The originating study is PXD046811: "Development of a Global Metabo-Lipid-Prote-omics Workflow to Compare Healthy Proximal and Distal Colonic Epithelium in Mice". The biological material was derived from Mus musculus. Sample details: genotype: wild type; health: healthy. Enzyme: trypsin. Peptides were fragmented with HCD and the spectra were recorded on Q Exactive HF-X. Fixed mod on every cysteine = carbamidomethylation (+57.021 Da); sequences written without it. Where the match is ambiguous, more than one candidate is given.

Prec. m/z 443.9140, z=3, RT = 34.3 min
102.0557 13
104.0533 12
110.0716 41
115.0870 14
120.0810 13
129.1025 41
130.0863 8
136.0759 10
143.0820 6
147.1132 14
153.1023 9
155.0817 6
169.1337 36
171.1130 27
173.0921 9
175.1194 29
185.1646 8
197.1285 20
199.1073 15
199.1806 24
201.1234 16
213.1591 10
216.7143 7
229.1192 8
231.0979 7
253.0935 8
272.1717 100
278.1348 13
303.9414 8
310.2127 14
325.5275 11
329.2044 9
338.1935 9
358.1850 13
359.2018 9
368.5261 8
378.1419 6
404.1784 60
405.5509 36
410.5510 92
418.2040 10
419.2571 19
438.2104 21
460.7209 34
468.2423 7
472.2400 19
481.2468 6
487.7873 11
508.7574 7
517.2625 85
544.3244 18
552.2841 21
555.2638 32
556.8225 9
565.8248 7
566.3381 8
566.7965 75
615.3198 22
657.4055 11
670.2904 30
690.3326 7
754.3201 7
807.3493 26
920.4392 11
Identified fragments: 129.1025 y1-18 | 199.1806 a2 | 552.2841 y10(2+) | 147.1132 y1 | 102.0557 immonium E | 130.0863 y1-17 | 368.5261 y10(3+) | 690.3326 y6
Best hit: IIPSTKEETPSK, 0.90
PTMs: none | Molecular formula: C58H100N14O21 | Calculated mass: 1328.7187 Da | Explained intensity: 10% | Protein's organism: Mus musculus | Observed mass: 1328.720 Da
Looks chimeric with: TPVLLHDHNER [z=3] - 175.1194 y1 | 199.1073 b2 | 418.2040 y3 | 555.2638 y4 | 670.2904 y5 | 807.3493 y6 | 920.4392 y7